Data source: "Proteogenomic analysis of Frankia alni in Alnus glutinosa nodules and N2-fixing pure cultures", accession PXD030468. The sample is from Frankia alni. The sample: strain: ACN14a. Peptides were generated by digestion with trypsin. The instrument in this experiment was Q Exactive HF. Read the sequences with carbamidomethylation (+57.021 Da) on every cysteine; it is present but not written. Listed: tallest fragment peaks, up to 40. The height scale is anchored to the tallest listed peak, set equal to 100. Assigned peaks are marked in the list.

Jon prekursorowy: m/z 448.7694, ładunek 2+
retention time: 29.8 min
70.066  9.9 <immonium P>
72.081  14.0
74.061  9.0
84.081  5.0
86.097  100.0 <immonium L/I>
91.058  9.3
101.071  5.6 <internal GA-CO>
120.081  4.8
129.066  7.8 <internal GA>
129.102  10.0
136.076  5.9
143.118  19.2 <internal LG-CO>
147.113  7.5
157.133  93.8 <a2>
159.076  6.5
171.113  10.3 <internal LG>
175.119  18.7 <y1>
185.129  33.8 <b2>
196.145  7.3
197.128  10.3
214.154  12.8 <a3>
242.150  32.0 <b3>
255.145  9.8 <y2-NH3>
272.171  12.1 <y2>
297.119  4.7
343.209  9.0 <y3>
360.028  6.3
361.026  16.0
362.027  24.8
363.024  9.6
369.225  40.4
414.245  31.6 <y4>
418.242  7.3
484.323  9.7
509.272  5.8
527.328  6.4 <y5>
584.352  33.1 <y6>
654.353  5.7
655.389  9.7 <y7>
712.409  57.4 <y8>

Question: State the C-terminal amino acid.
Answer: R, that is, arginine.

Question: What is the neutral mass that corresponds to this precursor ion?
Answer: It is 895.524 Da, since (m/z − 1.00728) × 2 gives that value.

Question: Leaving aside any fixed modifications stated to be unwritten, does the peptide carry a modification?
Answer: No, none to report.

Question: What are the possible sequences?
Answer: ALGAGLAAPR
Confidence in the match: 99%